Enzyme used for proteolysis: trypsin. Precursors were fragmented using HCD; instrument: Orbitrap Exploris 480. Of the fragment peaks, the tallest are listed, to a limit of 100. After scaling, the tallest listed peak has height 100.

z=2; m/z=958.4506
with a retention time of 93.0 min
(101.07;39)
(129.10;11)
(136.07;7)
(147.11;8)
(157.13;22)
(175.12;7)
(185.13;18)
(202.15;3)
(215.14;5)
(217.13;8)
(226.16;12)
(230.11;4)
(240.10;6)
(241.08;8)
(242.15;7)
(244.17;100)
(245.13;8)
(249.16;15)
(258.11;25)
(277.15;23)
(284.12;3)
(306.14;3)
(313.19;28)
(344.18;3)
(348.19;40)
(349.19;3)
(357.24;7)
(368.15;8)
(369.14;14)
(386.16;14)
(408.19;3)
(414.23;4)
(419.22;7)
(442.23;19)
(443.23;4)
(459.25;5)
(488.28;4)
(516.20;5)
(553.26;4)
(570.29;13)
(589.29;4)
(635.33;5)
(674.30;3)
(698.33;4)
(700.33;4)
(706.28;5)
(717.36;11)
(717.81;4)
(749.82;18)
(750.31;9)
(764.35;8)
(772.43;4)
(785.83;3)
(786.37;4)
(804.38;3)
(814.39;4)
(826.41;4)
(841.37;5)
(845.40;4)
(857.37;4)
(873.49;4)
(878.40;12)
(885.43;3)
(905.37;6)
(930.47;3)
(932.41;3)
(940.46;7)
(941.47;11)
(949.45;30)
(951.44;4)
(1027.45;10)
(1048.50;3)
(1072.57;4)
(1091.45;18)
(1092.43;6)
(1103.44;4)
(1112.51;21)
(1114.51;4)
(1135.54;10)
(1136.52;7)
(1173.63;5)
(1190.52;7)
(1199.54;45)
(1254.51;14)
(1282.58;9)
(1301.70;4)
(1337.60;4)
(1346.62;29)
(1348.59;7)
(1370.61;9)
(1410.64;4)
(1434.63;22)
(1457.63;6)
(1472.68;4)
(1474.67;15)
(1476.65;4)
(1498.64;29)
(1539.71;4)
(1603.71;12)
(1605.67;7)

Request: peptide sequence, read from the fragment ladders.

For the precursor at m/z 958.4506 in charge state 2+, the neutral mass is 1914.887 Da.

Stepping through the y ions from the C-terminus, beginning from water plus a proton (19.018):
y1 147.11: +128.09 = K
y2 244.17: +97.06 = P
y3 357.24: +113.07 = L/I
y4 488.28: +131.04 = M
y5 635.33: +147.05 = M(+15.99)
y6 764.35: +129.02 = E
y7 878.40: +114.05 = N
y8 949.45: +71.05 = A
y9 1112.51: +163.06 = Y
y10 1199.54: +87.03 = S
y11 1346.62: +147.08 = F
y12 1474.67: +128.05 = Q
y13 1603.71: +129.04 = E
From: last y ion; to: whole peptide (MH+); difference: 312.18 = a mass that would fit R + R

Reading the b ions from the N-terminus, with a proton (1.007) as the start:
b2 185.13: +184.12 = a gap (could be A + L/I, in either order)
b3 313.19: +128.06 = Q
b4 442.23: +129.04 = E
b5 570.29: +128.06 = Q
b6 717.36: +147.07 = F
b7 804.38: +87.02 = S

Putting the steps together: <gap 184.12>QEQFSYANEM[Oxidation]MLPK. This is not a full sequence. L stands for leucine or isoleucine, which have the same mass.

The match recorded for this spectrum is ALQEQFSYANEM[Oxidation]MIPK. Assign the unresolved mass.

Gap 184.12 -> AL (184.121)
Whole peptide: calculated 1914.886 Da, measured 1914.887.

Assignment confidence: 85%
Alternative assignments: ALQEQFSYANEMM[Oxidation]IPK (prob. 10%)
Marked peaks under the best match: imm(Q) = 101.07 | y1-18 = 129.10 | imm(Y) = 136.07 | y1 = 147.11 | a2 = 157.13 | b2 = 185.13 | y2-18 = 226.16 | int QE-28 = 230.11 | int QE-18 = 240.10 | int LQ = 242.15 | y2 = 244.17 | int QE = 258.11 | b3 = 313.19 | y3 = 357.24 | int QEQ = 386.16 | a4 = 414.23 | b4 = 442.23 | y4 = 488.28 | b5-17 = 553.26 | b5 = 570.29 | y5 = 635.33 | b6-17 = 700.33 | b6 = 717.36 | y6 = 764.35 | b7-18 = 786.37 | b7 = 804.38 | y14-18(2+) = 857.37 | y7 = 878.40 | y8-17 = 932.41 | y8 = 949.45 | y9 = 1112.51 | y10-64 = 1135.54 | y10 = 1199.54 | y11 = 1346.62 | y12-17 = 1457.63 | y12 = 1474.67 | y13-64 = 1539.71 | y13 = 1603.71